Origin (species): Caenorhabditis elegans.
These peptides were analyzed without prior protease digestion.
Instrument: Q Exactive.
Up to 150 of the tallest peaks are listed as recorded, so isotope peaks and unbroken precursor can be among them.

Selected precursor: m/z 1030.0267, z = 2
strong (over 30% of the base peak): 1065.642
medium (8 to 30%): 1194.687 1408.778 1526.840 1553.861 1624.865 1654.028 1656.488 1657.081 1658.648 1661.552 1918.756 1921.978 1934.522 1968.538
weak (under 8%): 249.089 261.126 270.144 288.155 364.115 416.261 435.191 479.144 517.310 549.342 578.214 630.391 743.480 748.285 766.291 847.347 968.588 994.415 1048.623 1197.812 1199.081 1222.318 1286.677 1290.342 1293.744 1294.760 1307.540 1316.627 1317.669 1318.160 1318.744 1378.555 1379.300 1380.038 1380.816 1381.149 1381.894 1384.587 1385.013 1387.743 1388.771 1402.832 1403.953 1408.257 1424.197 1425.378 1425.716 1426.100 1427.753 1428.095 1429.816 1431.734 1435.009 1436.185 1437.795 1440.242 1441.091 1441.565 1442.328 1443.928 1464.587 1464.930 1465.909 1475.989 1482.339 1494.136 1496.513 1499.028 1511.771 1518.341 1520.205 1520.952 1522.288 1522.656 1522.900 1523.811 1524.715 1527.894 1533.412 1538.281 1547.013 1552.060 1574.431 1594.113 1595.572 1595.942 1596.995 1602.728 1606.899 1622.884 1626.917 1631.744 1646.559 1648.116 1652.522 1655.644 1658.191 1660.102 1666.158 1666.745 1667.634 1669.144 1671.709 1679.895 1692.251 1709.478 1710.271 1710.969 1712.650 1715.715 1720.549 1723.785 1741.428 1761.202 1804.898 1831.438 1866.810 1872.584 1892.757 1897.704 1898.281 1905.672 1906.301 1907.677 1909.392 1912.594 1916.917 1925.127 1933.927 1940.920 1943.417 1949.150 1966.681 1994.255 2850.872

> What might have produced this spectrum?
#1 SSIM(+15.99)TDDVEPPQLLTRQL, probability 0.99

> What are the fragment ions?
416.261 y_3 | 517.310 y_4 | 630.391 y_5 | 743.480 y_6 | 968.588 y_8 | 1065.642 y_9 | 1194.687 y_10 | 1293.744 y_11 | 1408.778 y_12 | 1523.811 y_13 | 1624.865 y_14 | 288.155 b_3 | 435.191 b_4 | 766.291 b_7 | 994.415 b_9 | 1048.623 y_9-NH3 | 270.144 b_3-H2O | 748.285 b_7-H2O | 847.347 b_8-H2O | 1524.715 b_14-H2O | 364.115 internal M(+15.99)TD | 479.144 internal M(+15.99)TDD | 549.342 internal PPQLL